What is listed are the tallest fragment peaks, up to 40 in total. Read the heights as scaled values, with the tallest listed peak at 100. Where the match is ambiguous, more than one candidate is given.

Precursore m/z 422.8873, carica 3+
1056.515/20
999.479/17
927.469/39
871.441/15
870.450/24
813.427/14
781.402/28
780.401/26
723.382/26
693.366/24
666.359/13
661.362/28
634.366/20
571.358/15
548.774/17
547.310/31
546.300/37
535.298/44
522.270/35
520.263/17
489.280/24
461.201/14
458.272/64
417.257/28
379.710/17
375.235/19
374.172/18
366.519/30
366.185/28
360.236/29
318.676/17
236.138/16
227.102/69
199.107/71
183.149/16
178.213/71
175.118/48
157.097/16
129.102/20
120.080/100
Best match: LPEFSFEK[GG]R [confident]
Mods: a diglycine remnant of ubiquitin on K8 | Elemental formula: C58H87N15O17 | Organism: Homo sapiens | Measured neutral mass: 1265.640 Da | Order not shown by the fragments: L1-P2
Ion assignments: {"120.08": "immonium F", "175.12": "y1", "927.47": "y6", "546.30": "y3", "417.26": "y2", "780.40": "y5", "693.37": "y4", "1056.52": "y7", "374.17": "int. PEF", "183.15": "a2", "461.20": "int. PEFS"}
Further peaks fit a co-eluting peptide: VHIGQVIM[Oxidation]SIR, charge 3, m/z 423.58; its peaks: y3 375.24, y4 522.27, b5 535.30, b6 634.37

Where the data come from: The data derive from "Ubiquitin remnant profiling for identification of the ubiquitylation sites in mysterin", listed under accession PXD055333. Sampled organism(s): Homo sapiens. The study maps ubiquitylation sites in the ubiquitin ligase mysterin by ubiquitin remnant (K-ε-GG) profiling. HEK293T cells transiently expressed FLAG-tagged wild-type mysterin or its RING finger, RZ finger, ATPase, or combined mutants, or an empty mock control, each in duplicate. Sample details: strain: HEK293T; material: cells; genotype: mysterin ATPase mutant (K2426A/K2775A) overexpression; extract: K-ε-GG ubiquitin remnant peptide enrichment. The digesting enzyme was trypsin. Mass spectrometer: Orbitrap Fusion Lumos. Fragmentation method: HCD.